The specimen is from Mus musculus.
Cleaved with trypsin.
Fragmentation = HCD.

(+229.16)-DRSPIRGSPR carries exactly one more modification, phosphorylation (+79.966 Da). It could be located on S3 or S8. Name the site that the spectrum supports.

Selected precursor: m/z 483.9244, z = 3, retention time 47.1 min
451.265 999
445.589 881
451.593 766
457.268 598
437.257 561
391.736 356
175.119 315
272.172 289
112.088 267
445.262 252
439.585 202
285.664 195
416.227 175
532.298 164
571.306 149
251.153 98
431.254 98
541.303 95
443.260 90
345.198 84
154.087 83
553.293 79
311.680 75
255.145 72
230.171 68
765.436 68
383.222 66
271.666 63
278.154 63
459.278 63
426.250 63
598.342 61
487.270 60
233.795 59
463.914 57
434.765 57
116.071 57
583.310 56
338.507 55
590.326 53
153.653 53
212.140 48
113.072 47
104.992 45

Modification at S3 explains y7++ at 391.736 and y4 at 416.227; modification at S8 does not. The site of modification is S3; the peptide is (+229.16)-DRS(+79.97)PIRGSPR.

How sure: almost certain, 99%
Fragment assignments: precursor-H3PO4+++ = 451.27 | y7++ = 391.74 | y1 = 175.12 | y2 = 272.17 | R-NH3 immonium = 112.09 | b3-H3PO4++ = 285.66 | y4 = 416.23 | b2++ = 251.15 | b1 = 345.20 | y2-NH3 = 255.15 | intact tag = 230.17 | y7-NH3 = 765.44 | y7-NH3++ = 383.22 | y5-NH3++ = 278.15 | y8-H3PO4++ = 426.25